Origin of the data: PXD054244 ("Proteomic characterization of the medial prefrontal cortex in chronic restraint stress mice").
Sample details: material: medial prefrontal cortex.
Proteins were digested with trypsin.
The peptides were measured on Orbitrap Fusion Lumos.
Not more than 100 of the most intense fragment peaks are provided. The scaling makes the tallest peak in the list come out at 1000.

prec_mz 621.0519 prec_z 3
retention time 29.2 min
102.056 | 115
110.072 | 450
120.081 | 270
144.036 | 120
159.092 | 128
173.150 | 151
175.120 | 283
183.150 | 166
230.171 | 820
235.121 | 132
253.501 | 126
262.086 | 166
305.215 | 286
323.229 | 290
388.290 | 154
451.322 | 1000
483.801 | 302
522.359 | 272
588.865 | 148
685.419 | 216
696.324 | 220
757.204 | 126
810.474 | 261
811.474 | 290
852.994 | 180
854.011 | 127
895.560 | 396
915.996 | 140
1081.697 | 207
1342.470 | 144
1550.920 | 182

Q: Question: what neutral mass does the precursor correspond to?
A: A neutral mass of 1860.134 Da follows from (m/z − 1.00728) × 3.

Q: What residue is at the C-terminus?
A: The residue is lysine (K).

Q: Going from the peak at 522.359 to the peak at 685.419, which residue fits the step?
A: The distance between the peaks is 163.060, which fits the residue mass of tyrosine (Y), 163.063.

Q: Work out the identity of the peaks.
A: [(451.322, "y1"), (522.359, "y2"), (685.419, "y3"), (895.560, "y5"), (483.801, "b3 2+"), (588.865, "b5 2+"), (305.215, "intact tag")]

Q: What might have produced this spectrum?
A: (tmtpro)-NK(tmtpro)DPLYAK(tmtpro)
Est. probability: 98%